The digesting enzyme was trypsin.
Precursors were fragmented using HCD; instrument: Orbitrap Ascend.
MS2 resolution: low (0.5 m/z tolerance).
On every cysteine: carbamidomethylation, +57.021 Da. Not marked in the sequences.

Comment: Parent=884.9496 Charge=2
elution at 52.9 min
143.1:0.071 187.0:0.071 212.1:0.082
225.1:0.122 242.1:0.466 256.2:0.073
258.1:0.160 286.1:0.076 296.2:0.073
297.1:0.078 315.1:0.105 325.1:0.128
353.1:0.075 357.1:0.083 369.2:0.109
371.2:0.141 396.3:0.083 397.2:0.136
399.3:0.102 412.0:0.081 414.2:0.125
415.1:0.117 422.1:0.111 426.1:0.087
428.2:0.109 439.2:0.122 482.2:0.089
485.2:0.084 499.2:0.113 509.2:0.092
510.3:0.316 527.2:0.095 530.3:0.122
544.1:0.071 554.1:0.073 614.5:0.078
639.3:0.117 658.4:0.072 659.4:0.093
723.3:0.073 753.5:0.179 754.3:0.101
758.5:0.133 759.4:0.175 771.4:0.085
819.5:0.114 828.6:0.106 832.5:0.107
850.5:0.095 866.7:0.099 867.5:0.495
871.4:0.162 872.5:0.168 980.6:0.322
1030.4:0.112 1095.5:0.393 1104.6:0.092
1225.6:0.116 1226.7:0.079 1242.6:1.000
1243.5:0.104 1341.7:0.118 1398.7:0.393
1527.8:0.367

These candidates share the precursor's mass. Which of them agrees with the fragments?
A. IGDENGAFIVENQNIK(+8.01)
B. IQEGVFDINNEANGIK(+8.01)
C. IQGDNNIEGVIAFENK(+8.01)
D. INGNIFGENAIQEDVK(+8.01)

Answer B: IQEGVFDINNEANGIK(+8.01). Matched ions (b and y): 5 for A, 17 for B, 4 for C and 7 for D.

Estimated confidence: 99%
Assigned peaks:
mz,ion
225.1,b2-NH3
242.1,b2
325.1,y3
353.1,b3-H2O
371.2,b3
428.2,b4
439.2,y4
499.2,a5
509.2,b5-H2O
510.3,y5
527.2,b5
639.3,y6
753.5,y7
771.4,b7-H2O
819.5,y15-H2O^2
828.6,y15^2
850.5,y8-NH3
867.5,y8
980.6,y9
1095.5,y10
1225.6,y11-NH3
1226.7,y11-NH3 M+1
1242.6,y11
1243.5,y11 M+1
1341.7,y12
1398.7,y13
1527.8,y14